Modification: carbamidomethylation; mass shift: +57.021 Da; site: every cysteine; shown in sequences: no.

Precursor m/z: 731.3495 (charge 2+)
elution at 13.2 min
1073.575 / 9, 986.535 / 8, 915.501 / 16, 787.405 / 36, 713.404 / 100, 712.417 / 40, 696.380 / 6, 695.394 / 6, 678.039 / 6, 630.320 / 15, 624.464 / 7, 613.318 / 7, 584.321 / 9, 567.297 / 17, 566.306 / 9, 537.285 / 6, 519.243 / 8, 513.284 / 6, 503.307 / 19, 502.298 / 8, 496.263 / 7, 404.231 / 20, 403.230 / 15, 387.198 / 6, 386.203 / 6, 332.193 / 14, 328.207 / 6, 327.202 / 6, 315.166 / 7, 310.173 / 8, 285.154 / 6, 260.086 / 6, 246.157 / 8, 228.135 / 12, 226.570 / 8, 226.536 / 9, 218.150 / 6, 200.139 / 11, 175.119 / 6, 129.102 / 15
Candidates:
  SDGESAKGQVQEAR - 99%
Modifications: none; Molecular formula: C57H96N20O25; Calculated monoisotopic mass: 1460.6855 Da; Bond coverage: 8 of 13; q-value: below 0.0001; Protein's organism: Fervidobacterium pennivorans; Order not shown by the fragments: S1-D2, G8-E12
Peak identities: 175.119 y1, 246.157 y2, 787.405 y7, 915.501 y8, 986.535 y9, 1073.575 y10, 537.285 y10(2+), 630.320 y12(2+), 260.086 b3, 584.321 y5-H2O, 285.154 int. GQV

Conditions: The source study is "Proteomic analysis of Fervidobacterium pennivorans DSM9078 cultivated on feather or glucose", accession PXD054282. Sample: Fervidobacterium pennivorans DSM 9078. Enzyme: trypsin. The instrument used was Orbitrap Exploris 480.